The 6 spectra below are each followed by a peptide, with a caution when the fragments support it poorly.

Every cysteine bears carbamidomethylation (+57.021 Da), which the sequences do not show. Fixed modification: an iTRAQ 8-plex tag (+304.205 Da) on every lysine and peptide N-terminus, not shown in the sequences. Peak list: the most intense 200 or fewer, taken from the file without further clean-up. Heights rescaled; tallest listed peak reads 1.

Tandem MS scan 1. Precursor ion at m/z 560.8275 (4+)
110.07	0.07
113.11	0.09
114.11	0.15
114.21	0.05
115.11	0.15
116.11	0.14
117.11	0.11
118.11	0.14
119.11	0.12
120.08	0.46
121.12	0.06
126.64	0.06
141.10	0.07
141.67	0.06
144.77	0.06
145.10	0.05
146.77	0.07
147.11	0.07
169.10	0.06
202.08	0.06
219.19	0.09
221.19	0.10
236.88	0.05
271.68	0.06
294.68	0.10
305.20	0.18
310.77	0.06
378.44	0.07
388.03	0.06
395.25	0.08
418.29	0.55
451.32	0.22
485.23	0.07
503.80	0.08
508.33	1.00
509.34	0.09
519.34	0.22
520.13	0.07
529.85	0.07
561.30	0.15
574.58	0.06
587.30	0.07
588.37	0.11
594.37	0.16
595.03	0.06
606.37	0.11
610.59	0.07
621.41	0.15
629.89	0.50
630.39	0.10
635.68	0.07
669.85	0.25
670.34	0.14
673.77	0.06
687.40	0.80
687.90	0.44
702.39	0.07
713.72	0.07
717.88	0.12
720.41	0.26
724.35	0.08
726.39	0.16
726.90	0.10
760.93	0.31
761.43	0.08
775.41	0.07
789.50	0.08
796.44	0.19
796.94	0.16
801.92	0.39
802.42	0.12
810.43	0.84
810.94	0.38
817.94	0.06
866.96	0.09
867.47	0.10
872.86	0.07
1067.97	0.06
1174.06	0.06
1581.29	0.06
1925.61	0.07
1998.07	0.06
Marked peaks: [(451.32, "y1 +K"), (508.33, "y2 +G"), (621.41, "y3 +I"), (789.50, "y5 +PA"), (395.25, "y5(2+)"), (529.85, "y7(2+) +RI"), (594.37, "y8(2+) +E"), (629.89, "y9(2+) +A"), (687.40, "y10(2+) +D"), (760.93, "y11(2+) +F"), (418.29, "b1 +L"), (519.34, "b2 +T"), (606.37, "b3 +S"), (720.41, "b4 +N"), (669.85, "b9(2+)"), (726.39, "b10(2+) +I"), (810.43, "b12(2+) +PA"), (588.37, "b3-18"), (717.88, "b10-17(2+)"), (801.92, "b12-17(2+)"), (202.08, "SN internal"), (113.11, "reporter ion"), (114.11, "reporter ion"), (115.11, "reporter ion"), (116.11, "reporter ion"), (117.11, "reporter ion"), (118.11, "reporter ion"), (119.11, "reporter ion"), (121.12, "reporter ion"), (509.34, "y2 M+1"), (630.39, "y9(2+) M+1"), (687.90, "y10(2+) M+1"), (726.90, "b10(2+) M+1"), (761.43, "y11(2+) M+1"), (802.42, "b12-17(2+) M+1"), (810.94, "b12(2+) M+1")]
ID: LTSNFDAERIPAIGK (confidence 99%)
Mass error: +1.0 ppm
Bond coverage: 13 of 14
Organism: Phaeodactylum tricornutum
Residues whose order the peaks leave open: P11-A12

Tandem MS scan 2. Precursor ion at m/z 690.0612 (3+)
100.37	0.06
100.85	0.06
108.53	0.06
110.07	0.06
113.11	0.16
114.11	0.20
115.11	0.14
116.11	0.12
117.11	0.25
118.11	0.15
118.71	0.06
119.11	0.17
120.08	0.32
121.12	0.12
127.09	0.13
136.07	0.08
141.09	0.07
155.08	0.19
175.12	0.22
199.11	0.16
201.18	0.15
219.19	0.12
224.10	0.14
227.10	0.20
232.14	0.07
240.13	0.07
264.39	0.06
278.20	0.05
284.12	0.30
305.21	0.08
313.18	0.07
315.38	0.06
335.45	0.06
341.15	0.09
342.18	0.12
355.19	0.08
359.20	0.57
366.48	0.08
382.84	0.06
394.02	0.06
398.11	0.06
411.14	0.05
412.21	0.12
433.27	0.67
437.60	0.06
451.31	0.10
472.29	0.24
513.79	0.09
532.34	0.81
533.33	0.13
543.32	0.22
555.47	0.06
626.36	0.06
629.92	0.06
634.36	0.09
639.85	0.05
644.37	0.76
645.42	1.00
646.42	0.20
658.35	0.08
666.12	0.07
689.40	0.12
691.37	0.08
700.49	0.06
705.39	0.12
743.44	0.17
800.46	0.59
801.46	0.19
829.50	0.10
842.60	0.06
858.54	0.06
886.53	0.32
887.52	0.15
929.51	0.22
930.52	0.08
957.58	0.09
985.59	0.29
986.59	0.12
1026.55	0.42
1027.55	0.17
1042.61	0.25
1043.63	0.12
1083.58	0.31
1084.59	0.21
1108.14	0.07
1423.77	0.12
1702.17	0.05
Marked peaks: [(175.12, "y1 +R"), (359.20, "y3 +PS"), (472.29, "y4 +I"), (543.32, "y5 +A"), (644.37, "y6 +T"), (743.44, "y7 +V"), (800.46, "y8 +G"), (929.51, "y9 +E"), (1026.55, "y10 +P"), (1083.58, "y11 +G"), (1423.77, "y15"), (433.27, "b1 +Q"), (532.34, "b2 +V"), (645.42, "b3 +L"), (829.50, "b5 +PS"), (886.53, "b6 +G"), (985.59, "b7 +V"), (1042.61, "b8 +G"), (342.18, "y3-17"), (626.36, "y6-18"), (127.09, "GP-28 internal"), (155.08, "GP internal"), (199.11, "PE-28 internal"), (227.10, "PE internal"), (284.12, "GPE internal"), (305.21, "tag ion"), (113.11, "reporter ion"), (114.11, "reporter ion"), (115.11, "reporter ion"), (116.11, "reporter ion"), (117.11, "reporter ion"), (118.11, "reporter ion"), (119.11, "reporter ion"), (121.12, "reporter ion"), (646.42, "b3 M+1"), (801.46, "y8 M+1"), (930.52, "y9 M+1"), (986.59, "b7 M+1"), (1027.55, "y10 M+1")]
ID: QVLPSGVGPEGVTAIPSR (confidence 99%)
Mass error: -0.6 ppm
Bond coverage: 15 of 17
Organism: Phaeodactylum tricornutum
Residues whose order the peaks leave open: P4-S5, P16-S17

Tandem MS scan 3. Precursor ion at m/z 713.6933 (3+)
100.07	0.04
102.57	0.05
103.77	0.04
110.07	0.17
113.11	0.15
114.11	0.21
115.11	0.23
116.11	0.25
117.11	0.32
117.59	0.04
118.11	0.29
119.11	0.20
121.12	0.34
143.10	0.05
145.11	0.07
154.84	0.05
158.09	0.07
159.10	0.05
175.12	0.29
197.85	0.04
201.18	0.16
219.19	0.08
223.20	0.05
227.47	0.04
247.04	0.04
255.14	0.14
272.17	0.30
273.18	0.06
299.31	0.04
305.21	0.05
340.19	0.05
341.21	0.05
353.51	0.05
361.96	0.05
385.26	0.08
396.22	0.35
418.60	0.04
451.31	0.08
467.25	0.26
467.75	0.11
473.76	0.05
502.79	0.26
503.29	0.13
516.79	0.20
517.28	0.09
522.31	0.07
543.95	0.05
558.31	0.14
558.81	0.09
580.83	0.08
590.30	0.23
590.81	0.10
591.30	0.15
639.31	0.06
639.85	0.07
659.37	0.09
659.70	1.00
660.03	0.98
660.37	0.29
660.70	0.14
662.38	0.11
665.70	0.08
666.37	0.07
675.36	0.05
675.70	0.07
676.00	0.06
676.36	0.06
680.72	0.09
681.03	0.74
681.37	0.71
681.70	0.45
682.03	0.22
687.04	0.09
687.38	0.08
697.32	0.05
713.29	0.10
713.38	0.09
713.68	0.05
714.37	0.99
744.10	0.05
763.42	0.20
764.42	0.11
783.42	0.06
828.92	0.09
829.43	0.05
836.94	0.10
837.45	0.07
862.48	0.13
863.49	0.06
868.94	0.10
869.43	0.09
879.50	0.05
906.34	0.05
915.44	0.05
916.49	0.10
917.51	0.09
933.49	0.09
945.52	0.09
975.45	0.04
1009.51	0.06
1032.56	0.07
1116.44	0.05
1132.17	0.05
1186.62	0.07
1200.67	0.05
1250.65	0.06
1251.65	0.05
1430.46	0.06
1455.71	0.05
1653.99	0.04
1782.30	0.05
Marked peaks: [(175.12, "y1 +R"), (272.17, "y2 +P"), (385.26, "y3 +L"), (522.31, "y4 +H"), (639.31, "y11(2+)"), (396.22, "b5(2+)"), (862.48, "b6 +A"), (933.49, "b7 +A"), (467.25, "b7(2+)"), (1032.56, "b8 +V"), (516.79, "b8(2+)"), (590.30, "b9(2+) +M(+15.99)"), (639.85, "b10(2+) +V"), (158.09, "y1-17"), (255.14, "y2-17"), (662.38, "y6-98"), (763.42, "y7-98"), (1009.51, "y9-98"), (1250.65, "y12-98"), (659.37, "b4-17"), (916.49, "b7-17"), (828.92, "b14-98(2+)"), (681.03, "precursor-98(3+)"), (110.07, "immonium H"), (305.21, "tag ion"), (113.11, "reporter ion"), (114.11, "reporter ion"), (115.11, "reporter ion"), (116.11, "reporter ion"), (117.11, "reporter ion"), (118.11, "reporter ion"), (119.11, "reporter ion"), (121.12, "reporter ion"), (467.75, "b7(2+) M+1"), (517.28, "b8(2+) M+1"), (590.81, "b9(2+) M+1"), (681.37, "precursor-98(3+) M+1"), (681.70, "precursor-98(3+) M+2"), (682.03, "precursor-98(3+) M+3"), (764.42, "y7-98 M+1"), (829.43, "b14-98(2+) M+1"), (863.49, "b6 M+1"), (1251.65, "y12-98 M+1")]
ID: SGRADAAVM(+15.99)VTAS(+79.97)HLPR (confidence 80%) / SGRADAAVM(+15.99)VT(+79.97)ASHLPR (confidence 15%)
Organism: Phaeodactylum tricornutum

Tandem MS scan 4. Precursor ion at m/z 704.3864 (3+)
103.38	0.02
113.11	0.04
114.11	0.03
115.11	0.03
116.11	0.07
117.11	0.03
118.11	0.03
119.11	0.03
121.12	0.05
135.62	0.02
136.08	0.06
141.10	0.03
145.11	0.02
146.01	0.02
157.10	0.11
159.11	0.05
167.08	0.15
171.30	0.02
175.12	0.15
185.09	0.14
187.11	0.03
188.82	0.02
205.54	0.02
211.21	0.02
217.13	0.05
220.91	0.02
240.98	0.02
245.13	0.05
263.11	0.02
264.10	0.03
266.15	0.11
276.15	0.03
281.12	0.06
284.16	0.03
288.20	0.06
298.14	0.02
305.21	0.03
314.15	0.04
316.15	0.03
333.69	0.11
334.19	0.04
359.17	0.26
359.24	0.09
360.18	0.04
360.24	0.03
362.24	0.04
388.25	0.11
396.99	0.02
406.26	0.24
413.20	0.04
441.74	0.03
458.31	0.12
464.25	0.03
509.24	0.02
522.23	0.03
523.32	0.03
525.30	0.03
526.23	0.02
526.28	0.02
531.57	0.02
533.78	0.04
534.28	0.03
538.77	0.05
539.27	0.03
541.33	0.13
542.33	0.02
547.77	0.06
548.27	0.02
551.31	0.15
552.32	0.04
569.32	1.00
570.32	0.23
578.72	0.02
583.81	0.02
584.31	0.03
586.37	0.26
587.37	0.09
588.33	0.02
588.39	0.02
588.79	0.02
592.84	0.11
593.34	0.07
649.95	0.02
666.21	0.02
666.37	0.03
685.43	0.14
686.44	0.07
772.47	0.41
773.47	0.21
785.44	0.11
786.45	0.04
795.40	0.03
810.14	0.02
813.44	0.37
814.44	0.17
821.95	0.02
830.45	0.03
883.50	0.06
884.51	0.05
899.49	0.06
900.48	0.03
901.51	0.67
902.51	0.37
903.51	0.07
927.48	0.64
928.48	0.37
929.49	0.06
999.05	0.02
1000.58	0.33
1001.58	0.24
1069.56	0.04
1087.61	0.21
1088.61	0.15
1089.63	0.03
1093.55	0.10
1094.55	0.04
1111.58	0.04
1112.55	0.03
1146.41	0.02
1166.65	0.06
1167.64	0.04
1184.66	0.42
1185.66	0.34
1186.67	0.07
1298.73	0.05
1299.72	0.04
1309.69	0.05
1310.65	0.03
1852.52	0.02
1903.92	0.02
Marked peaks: [(175.12, "y1 +R"), (288.20, "y2 +L"), (359.24, "y3 +A"), (458.31, "y4 +V"), (586.37, "y5 +Q"), (685.43, "y6 +V"), (772.47, "y7 +S"), (901.51, "y8 +E"), (1000.58, "y9 +V"), (1087.61, "y10 +S"), (1184.66, "y11 +P"), (592.84, "y11(2+)"), (406.26, "b1 +T"), (569.32, "b2 +Y"), (666.37, "b3 +P"), (813.44, "b4 +F"), (927.48, "b5 +N"), (1111.58, "b7 +PS"), (883.50, "y8-18"), (1166.65, "y11-18"), (551.31, "b2-18"), (1093.55, "b7-18"), (541.33, "a2"), (899.49, "a5"), (157.10, "PS-28 internal"), (159.11, "SV-28 internal"), (167.08, "PS-18 internal"), (185.09, "PS internal"), (187.11, "SV internal"), (217.13, "PF-28 internal"), (245.13, "PF internal"), (266.15, "PSV-18 internal"), (284.16, "PSV internal"), (298.14, "SVE-18 internal"), (316.15, "SVE internal"), (359.17, "PFN internal"), (522.23, "YPFN internal"), (136.08, "immonium Y"), (113.11, "reporter ion"), (114.11, "reporter ion"), (115.11, "reporter ion"), (116.11, "reporter ion"), (117.11, "reporter ion"), (118.11, "reporter ion"), (119.11, "reporter ion"), (121.12, "reporter ion"), (360.18, "PFN internal M+1"), (360.24, "y3 M+1"), (542.33, "a2 M+1"), (552.32, "b2-18 M+1"), (570.32, "b2 M+1"), (587.37, "y5 M+1"), (593.34, "y11(2+) M+1"), (686.44, "y6 M+1"), (773.47, "y7 M+1"), (814.44, "b4 M+1"), (884.51, "y8-18 M+1"), (902.51, "y8 M+1"), (903.51, "y8 M+2"), (928.48, "b5 M+1"), (929.49, "b5 M+2"), (1001.58, "y9 M+1"), (1088.61, "y10 M+1"), (1167.64, "y11-18 M+1"), (1185.66, "y11 M+1"), (1186.67, "y11 M+2")]
ID: TYPFNPSVESVQVALR (confidence 99%)
Mass error: +0.4 ppm
Bond coverage: 15 of 15
Organism: Phaeodactylum tricornutum
Residues whose order the peaks leave open: none

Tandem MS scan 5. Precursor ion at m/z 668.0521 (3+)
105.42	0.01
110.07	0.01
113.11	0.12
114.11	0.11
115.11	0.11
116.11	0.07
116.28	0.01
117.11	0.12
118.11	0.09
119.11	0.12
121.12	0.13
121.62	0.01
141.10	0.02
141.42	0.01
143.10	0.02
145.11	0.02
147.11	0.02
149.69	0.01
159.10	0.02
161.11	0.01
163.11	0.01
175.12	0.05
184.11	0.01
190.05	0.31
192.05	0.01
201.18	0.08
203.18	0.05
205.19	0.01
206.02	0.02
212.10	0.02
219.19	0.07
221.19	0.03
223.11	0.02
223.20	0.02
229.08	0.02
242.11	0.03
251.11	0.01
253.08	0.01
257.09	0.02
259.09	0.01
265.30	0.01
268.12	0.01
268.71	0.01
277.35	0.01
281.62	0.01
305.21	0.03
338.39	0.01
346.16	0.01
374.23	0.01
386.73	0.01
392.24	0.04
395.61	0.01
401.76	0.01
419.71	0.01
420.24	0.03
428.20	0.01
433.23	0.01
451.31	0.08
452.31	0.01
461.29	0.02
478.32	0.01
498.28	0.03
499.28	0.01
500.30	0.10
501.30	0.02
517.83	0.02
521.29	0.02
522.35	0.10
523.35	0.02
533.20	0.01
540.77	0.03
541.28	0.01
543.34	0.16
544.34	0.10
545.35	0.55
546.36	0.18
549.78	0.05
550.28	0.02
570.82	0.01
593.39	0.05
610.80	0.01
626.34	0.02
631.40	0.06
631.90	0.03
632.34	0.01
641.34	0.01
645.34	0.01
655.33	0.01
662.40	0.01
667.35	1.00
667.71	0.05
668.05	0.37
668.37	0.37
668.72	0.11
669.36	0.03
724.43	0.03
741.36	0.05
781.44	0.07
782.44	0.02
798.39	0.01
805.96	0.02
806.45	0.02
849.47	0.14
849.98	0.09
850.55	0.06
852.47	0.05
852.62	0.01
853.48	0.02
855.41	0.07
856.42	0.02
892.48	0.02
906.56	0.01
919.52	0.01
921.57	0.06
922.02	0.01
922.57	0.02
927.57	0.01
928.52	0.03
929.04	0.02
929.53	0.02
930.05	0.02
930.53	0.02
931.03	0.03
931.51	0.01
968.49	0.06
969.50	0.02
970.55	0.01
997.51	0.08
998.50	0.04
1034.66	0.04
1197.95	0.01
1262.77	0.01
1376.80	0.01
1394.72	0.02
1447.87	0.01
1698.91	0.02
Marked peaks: [(175.12, "y1 +R"), (850.55, "y5"), (921.57, "y6 +A"), (461.29, "y6(2+)"), (1034.66, "y7 +L"), (517.83, "y7(2+)"), (631.40, "y10(2+) +GGL"), (1376.80, "y11 +D"), (1447.87, "y12 +A"), (724.43, "y12(2+)"), (805.96, "y13(2+) +Y"), (392.24, "b1 +S"), (626.34, "b3 +YA"), (741.36, "b4 +D"), (798.39, "b5 +G"), (855.41, "b6 +G"), (968.49, "b7 +L"), (668.05, "precursor(3+)"), (113.11, "reporter ion"), (114.11, "reporter ion"), (115.11, "reporter ion"), (116.11, "reporter ion"), (117.11, "reporter ion"), (118.11, "reporter ion"), (119.11, "reporter ion"), (121.12, "reporter ion"), (631.90, "y10(2+) M+1"), (922.57, "y6 M+1"), (969.50, "b7 M+1")]
ID: SYADGGLLAGVSKR (confidence 99%)
Mass error: -6.2 ppm
Bond coverage: 10 of 13
Organism: Phaeodactylum tricornutum
Residues whose order the peaks leave open: G10-K13

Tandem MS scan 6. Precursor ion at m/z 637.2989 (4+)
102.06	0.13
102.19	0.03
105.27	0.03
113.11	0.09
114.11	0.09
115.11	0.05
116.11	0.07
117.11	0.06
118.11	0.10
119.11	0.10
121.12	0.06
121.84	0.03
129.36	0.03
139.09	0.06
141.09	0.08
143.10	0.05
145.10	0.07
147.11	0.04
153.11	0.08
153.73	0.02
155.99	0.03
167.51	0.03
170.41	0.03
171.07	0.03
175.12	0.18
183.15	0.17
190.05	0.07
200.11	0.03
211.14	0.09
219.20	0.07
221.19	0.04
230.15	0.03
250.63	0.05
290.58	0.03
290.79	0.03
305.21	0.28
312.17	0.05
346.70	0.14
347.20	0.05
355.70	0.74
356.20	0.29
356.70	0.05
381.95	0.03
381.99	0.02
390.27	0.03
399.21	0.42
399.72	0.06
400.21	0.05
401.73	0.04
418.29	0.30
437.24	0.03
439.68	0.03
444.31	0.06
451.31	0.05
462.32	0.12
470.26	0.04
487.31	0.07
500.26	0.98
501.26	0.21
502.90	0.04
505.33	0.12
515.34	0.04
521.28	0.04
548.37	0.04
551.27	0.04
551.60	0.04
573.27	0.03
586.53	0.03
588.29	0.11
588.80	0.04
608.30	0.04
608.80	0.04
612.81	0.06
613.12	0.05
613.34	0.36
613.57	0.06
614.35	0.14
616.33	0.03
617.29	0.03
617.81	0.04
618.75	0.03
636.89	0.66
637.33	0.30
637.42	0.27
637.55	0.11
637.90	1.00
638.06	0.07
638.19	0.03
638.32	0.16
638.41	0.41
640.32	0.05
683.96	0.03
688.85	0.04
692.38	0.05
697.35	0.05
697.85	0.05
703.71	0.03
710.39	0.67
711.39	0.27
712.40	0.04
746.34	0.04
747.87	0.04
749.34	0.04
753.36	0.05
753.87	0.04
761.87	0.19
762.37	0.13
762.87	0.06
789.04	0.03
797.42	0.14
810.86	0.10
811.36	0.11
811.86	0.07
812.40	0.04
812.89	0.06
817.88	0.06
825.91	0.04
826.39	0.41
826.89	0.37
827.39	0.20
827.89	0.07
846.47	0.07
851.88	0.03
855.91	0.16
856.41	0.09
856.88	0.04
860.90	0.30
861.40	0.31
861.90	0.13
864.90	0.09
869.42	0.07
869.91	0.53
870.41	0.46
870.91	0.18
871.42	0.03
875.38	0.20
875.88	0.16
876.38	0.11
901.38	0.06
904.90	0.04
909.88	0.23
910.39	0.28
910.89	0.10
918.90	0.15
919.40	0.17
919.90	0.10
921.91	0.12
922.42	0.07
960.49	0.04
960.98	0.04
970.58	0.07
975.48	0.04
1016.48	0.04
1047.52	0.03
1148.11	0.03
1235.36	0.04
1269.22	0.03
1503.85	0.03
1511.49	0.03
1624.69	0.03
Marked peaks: [(175.12, "y1 +R"), (312.17, "y2 +H"), (399.21, "y3 +S"), (200.11, "y3(2+)"), (500.26, "y4 +T"), (250.63, "y4(2+)"), (613.34, "y5 +L"), (710.39, "y6 +P"), (355.70, "y6(2+)"), (797.42, "y7 +S"), (418.29, "b1 +L"), (505.33, "b2 +S"), (746.34, "b10(2+)"), (810.86, "b11(2+) +E"), (875.38, "b12(2+) +E"), (918.90, "b13(2+) +S"), (692.38, "y6-18"), (346.70, "y6-18(2+)"), (864.90, "y15-98(2+)"), (904.90, "y15-18(2+)"), (921.91, "y16-98(2+)"), (487.31, "b2-18"), (846.47, "b6-98"), (697.35, "b10-98(2+)"), (761.87, "b11-98(2+)"), (826.39, "b12-98(2+)"), (869.91, "b13-98(2+)"), (909.88, "b13-18(2+)"), (910.39, "b13-17(2+)"), (612.81, "precursor-98(4+)"), (183.15, "PL-28 internal"), (211.14, "PL internal"), (102.06, "immonium E"), (113.11, "reporter ion"), (114.11, "reporter ion"), (115.11, "reporter ion"), (116.11, "reporter ion"), (117.11, "reporter ion"), (118.11, "reporter ion"), (119.11, "reporter ion"), (121.12, "reporter ion"), (347.20, "y6-18(2+) M+1"), (356.20, "y6(2+) M+1"), (356.70, "y6(2+) M+2"), (400.21, "y3 M+1"), (501.26, "y4 M+1"), (614.35, "y5 M+1"), (697.85, "b10-98(2+) M+1"), (711.39, "y6 M+1"), (712.40, "y6 M+2"), (762.37, "b11-98(2+) M+1"), (762.87, "b11-98(2+) M+2"), (826.89, "b12-98(2+) M+1"), (827.39, "b12-98(2+) M+2"), (827.89, "b12-98(2+) M+3"), (870.41, "b13-98(2+) M+1"), (870.91, "b13-98(2+) M+2"), (875.88, "b12(2+) M+1"), (876.38, "b12(2+) M+2"), (910.89, "b13-17(2+) M+1"), (919.40, "b13(2+) M+1"), (919.90, "b13(2+) M+2")]
ID: LSTNGS(+79.97)FREDEESPLTSHR (confidence 90%) / LST(+79.97)NGSFREDEESPLTSHR (confidence 5%)
Mass error: -3.4 ppm
Bond coverage: 11 of 18
Organism: Phaeodactylum tricornutum
Residues whose order the peaks leave open: T3-D10

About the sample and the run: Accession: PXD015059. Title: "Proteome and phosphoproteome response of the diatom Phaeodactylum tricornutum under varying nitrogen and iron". Material from Phaeodactylum tricornutum was analysed. Enzyme used for proteolysis: trypsin. The spectra were recorded on LTQ Orbitrap Velos.